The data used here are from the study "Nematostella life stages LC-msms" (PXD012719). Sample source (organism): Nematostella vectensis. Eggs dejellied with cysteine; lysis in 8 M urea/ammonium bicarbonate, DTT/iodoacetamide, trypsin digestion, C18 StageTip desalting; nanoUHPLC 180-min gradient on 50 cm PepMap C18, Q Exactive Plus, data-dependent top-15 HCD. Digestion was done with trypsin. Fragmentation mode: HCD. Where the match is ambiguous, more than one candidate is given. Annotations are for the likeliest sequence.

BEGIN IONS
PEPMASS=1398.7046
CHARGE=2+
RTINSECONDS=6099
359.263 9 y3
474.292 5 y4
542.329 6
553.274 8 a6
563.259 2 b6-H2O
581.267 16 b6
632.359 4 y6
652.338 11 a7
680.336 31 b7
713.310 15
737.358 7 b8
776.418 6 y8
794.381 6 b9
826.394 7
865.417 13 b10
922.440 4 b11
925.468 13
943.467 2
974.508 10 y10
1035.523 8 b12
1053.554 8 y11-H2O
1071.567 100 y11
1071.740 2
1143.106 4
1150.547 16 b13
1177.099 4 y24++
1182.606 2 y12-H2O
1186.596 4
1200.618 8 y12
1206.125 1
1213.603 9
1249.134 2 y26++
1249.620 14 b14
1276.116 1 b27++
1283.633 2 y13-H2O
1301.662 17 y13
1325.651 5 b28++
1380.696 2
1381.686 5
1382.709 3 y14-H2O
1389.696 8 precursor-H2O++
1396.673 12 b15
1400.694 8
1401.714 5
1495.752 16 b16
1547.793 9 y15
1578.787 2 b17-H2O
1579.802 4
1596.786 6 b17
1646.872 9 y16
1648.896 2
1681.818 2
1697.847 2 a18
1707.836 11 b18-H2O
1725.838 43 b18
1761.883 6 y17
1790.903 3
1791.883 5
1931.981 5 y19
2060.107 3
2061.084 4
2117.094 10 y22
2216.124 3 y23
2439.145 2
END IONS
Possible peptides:
1. GLESGHVGGAGLDVFVTEPPTGSSADLVK | 99%
PTMs: none
Calculated mass: 2795.3978 Da
Error: -1.1 ppm
Explained intensity: 82%
Cleavages seen: 22 of 28
Source protein: D-3-phosphoglycerate dehydrogenase (NEMVEDRAFT_v1g170150, A7SFV8)
Protein positions: 248-276
Neutral mass: 2795.395 Da
Order taken from the database: G1-E3, S4-G5, P20-T21, G22-S23, S24-A25